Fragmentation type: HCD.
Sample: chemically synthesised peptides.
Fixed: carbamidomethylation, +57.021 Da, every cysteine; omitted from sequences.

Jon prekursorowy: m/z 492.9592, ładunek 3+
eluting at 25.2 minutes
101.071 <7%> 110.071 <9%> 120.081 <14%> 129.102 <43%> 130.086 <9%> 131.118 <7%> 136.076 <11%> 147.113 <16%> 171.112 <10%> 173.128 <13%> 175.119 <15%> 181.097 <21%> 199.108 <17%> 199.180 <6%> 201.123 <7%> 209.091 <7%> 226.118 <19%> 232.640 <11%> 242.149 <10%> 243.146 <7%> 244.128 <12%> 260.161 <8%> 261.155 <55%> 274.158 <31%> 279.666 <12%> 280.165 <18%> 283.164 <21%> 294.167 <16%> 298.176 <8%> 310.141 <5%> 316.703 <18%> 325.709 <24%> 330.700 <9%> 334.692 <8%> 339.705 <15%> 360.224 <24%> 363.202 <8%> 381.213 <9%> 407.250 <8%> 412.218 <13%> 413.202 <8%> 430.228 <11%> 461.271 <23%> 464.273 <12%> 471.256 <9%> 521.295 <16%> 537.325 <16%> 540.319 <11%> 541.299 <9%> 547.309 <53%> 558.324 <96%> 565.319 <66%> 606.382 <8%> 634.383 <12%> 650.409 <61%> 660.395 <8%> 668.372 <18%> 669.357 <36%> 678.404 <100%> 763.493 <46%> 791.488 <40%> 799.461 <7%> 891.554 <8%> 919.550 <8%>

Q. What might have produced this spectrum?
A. RHLGTLLQPTVNK [almost certain, 99%]

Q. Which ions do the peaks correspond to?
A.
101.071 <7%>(immonium Q) 110.071 <9%>(immonium H) 120.081 <14%>(?) 129.102 <43%>(y(1)-H2O) 130.086 <9%>(y(1)-NH3) 131.118 <7%>(?) 136.076 <11%>(?) 147.113 <16%>(y(1)) 171.112 <10%>(internal LG) 173.128 <13%>(internal TV-CO) 175.119 <15%>(?) 181.097 <21%>(internal PT-H2O) 199.108 <17%>(internal PT) 199.180 <6%>(?) 201.123 <7%>(internal TV) 209.091 <7%>(?) 226.118 <19%>(internal QP) 232.640 <11%>(b(4)++) 242.149 <10%>(internal LQ) 243.146 <7%>(y(2)-H2O) 244.128 <12%>(y(2)-NH3) 260.161 <8%>(?) 261.155 <55%>(y(2)) 274.158 <31%>(b(5)-H2O++) 279.666 <12%>(y(5)++) 280.165 <18%>(internal PTV-H2O) 283.164 <21%>(b(5)++) 294.167 <16%>(b(2)) 298.176 <8%>(internal PTV) 310.141 <5%>(?) 316.703 <18%>(?) 325.709 <24%>(?) 330.700 <9%>(b(6)-H2O++) 334.692 <8%>(y(6)-H2O++) 339.705 <15%>(b(6)++) 360.224 <24%>(y(3)) 363.202 <8%>(?) 381.213 <9%>(?) 407.250 <8%>(b(3)) 412.218 <13%>(internal PTVN) 413.202 <8%>(?) 430.228 <11%>(?) 461.271 <23%>(y(4)) 464.273 <12%>(b(4)) 471.256 <9%>(?) 521.295 <16%>(?) 537.325 <16%>(a(5)) 540.319 <11%>(y(5)-H2O) 541.299 <9%>(y(5)-NH3) 547.309 <53%>(b(5)-H2O) 558.324 <96%>(y(5)) 565.319 <66%>(b(5)) 606.382 <8%>(?) 634.383 <12%>(?) 650.409 <61%>(a(6)) 660.395 <8%>(b(6)-H2O) 668.372 <18%>(y(6)-H2O) 669.357 <36%>(y(6)-NH3) 678.404 <100%>(b(6)) 763.493 <46%>(a(7)) 791.488 <40%>(b(7)) 799.461 <7%>(y(7)) 891.554 <8%>(a(8)) 919.550 <8%>(b(8))

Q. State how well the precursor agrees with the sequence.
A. Expected m/z 492.9597; deviation -1.0 ppm.